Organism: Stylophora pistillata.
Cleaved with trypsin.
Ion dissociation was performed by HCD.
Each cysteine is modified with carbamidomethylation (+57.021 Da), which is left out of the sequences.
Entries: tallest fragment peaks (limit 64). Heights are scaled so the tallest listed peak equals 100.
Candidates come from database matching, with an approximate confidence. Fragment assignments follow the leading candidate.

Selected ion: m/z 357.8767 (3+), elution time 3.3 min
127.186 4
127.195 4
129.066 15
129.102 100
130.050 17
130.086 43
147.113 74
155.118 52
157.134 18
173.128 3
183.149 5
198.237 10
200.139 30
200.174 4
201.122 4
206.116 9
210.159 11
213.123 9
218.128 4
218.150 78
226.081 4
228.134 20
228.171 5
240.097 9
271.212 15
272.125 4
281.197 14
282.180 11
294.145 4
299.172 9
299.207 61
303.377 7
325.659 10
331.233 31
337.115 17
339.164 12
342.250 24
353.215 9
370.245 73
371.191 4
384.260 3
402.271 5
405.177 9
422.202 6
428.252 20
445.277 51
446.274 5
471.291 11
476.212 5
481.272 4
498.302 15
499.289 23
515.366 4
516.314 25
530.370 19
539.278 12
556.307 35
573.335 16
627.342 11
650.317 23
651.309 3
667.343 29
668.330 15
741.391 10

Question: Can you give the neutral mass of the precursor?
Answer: Take the m/z, subtract 1.00728, multiply what remains by 3, and you get 1070.608 Da.

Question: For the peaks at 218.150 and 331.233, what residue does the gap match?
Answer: Peak-to-peak difference 113.083; matches leucine or isoleucine (L/I), residue mass 113.084.

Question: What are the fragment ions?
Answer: 129.102 y1-H2O, 130.086 y1-NH3, 147.113 y1, 200.139 y2-H2O, 200.174 a2, 201.122 y2-NH3, 210.159 b2-H2O, 218.150 y2, 228.134 NL internal, 228.171 b2, 271.212 a3, 272.125 AAE internal, 281.197 b3-H2O, 282.180 b3-NH3, 299.172 NLA internal, 299.207 b3, 331.233 y3, 342.250 a4, 353.215 b4-NH3, 370.245 b4, 371.191 VAAE internal, 428.252 y4-NH3, 445.277 y4, 471.291 a5, 481.272 b5-H2O, 499.289 b5, 556.307 y5-NH3, 573.335 y5, 627.342 b6, 741.391 b7

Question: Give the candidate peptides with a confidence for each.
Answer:
- KVAAEQNLAK (confident)

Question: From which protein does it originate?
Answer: Histidine triad nucleotide-binding protein 1 (HINT1, A0A2B4SJP6), residues 72 to 81.

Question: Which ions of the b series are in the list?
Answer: b2, b3, b4, b5, b6 and b7.

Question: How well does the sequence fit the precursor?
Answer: The m/z should be 357.8767 in theory, so the error is -0.1 ppm.